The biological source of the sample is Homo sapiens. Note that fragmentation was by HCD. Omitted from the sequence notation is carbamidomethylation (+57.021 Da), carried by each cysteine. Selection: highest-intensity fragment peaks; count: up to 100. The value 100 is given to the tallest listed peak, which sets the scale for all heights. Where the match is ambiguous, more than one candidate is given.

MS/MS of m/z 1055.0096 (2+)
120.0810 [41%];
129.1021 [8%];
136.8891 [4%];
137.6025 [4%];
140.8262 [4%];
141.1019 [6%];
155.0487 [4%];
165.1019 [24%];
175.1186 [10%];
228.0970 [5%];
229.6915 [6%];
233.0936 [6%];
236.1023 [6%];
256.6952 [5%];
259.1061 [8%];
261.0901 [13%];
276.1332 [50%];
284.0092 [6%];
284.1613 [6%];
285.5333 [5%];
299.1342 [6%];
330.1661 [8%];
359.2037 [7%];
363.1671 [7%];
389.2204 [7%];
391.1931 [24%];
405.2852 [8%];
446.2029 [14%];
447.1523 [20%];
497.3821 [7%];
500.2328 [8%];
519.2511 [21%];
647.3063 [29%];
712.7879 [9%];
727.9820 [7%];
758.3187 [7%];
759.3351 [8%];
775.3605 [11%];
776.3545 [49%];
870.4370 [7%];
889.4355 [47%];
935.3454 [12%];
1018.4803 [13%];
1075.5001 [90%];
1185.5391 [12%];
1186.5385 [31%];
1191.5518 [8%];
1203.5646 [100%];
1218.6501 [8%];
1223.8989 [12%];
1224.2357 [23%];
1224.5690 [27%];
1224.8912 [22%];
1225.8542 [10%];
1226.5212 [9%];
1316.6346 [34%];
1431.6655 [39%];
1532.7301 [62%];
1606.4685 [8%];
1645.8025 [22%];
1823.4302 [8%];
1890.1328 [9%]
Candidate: FQSTLTDIQGQ(+0.98)IEQQSER
Match confidence: high, 99%
Modifications: deamidation on Q11
Chemical formula: C88H141N25O35
Backbone bonds with an ion: 15 of 17
Protein's organism: Homo sapiens
Observed mass: 2108.005 Da
Order taken from the database: F1-Q2, S16-E17
Interpreted peaks: 1203.5646 (y10) | 1075.5001 (y9) | 1532.7301 (y13) | 276.1332 (b2) | 776.3545 (y6) | 889.4355 (y7) | 120.0810 (imm. F) | 1431.6655 (y12) | 1316.6346 (y11) | 1186.5385 (y10-NH3) | 647.3063 (y5) | 391.1931 (y3) | 1645.8025 (y14) | 519.2511 (y4) | 446.2029 (b4-H2O) | 1018.4803 (y8) | 1185.5391 (y10-H2O) | 775.3605 (b7-H2O) | 175.1186 (y1) | 759.3351 (y6-NH3) | 259.1061 (b2-NH3) | 330.1661 (int(LTD)) | 500.2328 (int(Q(+0.98)IEQ)) | 363.1671 (b3)